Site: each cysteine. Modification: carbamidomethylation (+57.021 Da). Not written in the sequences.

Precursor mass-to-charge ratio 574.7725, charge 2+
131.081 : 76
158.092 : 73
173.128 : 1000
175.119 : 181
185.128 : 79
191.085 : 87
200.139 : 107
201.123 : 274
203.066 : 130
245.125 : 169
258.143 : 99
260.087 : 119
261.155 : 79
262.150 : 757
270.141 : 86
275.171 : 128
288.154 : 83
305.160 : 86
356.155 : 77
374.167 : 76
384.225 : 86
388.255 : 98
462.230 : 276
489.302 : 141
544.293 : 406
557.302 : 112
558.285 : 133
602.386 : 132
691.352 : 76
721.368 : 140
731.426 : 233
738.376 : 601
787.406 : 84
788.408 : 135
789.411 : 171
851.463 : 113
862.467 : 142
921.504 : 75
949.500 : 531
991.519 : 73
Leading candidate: SDGTPFPWNK
Posterior probability: 0.90
Molecular formula: C53H73N13O16; Theoretical neutral mass: 1147.5298 Da; Error: +0.5 ppm; Share of listed intensity explained: 7%; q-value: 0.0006
Annotated peaks:
ion	m/z
b2	203.066
b3	260.087
y2	261.155
y5	691.352
y6	788.408

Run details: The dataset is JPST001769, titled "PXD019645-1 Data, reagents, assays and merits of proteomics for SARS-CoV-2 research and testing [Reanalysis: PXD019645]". Enzyme: trypsin. Acquisition instrument: Orbitrap Fusion Lumos.